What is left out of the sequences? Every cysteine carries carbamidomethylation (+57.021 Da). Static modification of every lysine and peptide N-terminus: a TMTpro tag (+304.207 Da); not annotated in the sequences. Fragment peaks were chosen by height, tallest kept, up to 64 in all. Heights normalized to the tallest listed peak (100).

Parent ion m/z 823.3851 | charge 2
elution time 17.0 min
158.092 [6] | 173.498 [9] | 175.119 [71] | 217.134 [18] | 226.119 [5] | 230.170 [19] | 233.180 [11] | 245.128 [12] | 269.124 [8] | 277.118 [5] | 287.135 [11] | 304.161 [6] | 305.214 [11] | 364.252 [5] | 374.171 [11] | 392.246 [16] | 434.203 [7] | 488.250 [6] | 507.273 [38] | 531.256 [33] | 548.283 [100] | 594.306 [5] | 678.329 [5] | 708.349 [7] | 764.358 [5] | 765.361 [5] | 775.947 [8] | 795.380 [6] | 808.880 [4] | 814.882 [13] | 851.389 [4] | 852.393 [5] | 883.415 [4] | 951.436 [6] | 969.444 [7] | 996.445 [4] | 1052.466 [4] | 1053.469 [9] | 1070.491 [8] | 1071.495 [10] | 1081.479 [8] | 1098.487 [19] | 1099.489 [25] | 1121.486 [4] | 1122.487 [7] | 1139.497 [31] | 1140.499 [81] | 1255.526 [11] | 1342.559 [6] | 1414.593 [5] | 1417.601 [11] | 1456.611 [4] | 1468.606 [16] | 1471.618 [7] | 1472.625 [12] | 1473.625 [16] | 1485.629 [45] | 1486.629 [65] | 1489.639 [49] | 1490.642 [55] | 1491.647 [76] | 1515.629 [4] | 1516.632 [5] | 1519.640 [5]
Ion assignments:
y1: 175.119
y2: 304.161
y4: 548.283
y6: 764.358
y7: 851.389
y10: 1052.466
y11: 1139.497
b1: 392.246
b2: 507.273
b3: 594.306
b5: 708.349
b6: 795.380
b8: 969.444
b9: 1098.487
y1-NH3: 158.092
y2-NH3: 287.135
y3-NH3: 434.203
y4-NH3: 531.256
y6-NH3(2+): 374.171
y11-H2O: 1121.486
b8-H2O: 951.436
a1: 364.252
a9: 1070.491
whole tag: 305.214
a9 M+1: 1071.495
b9 M+1: 1099.489
Proposed sequence: SDSGGSSSEPFER
Reliability: 99%
Mods: only the fixed ones
Calculated monoisotopic mass: 1644.7552 Da
Mass error: +0.3 ppm
Intensity explained: 42%
Bond coverage: 10 of 12
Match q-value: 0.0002
Precursor neutral mass: 1644.756 Da

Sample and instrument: The biological source of the sample is Rattus norvegicus. Experimental condition: material: whole brain. The protein sample was treated with trypsin for digestion. Spectra were acquired by HCD fragmentation; the instrument was Orbitrap Fusion.